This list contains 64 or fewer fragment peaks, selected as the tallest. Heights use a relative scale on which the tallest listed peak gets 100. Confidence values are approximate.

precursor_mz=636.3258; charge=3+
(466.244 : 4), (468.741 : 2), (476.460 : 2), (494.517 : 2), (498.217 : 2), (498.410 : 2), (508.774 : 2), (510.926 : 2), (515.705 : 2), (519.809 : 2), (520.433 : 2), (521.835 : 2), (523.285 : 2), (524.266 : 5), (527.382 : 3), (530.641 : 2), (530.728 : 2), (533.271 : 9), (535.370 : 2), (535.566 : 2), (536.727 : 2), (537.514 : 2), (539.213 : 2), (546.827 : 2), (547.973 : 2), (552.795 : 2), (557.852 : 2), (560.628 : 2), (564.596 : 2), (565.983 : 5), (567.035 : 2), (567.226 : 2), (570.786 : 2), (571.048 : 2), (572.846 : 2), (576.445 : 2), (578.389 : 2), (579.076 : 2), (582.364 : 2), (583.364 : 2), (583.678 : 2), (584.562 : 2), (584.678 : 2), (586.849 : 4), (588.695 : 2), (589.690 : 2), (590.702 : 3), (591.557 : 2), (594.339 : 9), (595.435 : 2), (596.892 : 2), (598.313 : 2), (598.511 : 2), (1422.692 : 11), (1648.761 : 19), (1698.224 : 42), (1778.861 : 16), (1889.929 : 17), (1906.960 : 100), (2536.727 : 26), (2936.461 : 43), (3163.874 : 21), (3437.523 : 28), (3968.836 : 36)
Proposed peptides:
#1 KLQDELDELNDKYQR [fairly high, 90%]
Modifications: none | Molecular formula: C81H131N23O30 | Bond coverage: 5 of 14 | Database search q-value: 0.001 | Neutral mass: 1905.956 Da
Interpreted peaks:
1906.96 prec+
1648.76 y13-NH3+
1778.86 y14+
1422.69 y11+
594.34 y4+
533.27 y8++
524.27 y8-H2O++
466.24 y3+

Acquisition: The sample was sourced from Clostridioides difficile 630. The study compares the proteomes of Peptoclostridium difficile vegetative cells and spores. 15N-labelled vegetative cells are mixed with unlabelled spores for relative quantification of proteins shared or specific to each cell form. Conditions of this sample: strain: 630; method: 15N metabolic labelling; ZIC-HILIC fractionation; nanoLC FT-ICR MS/MS. Enzyme: trypsin.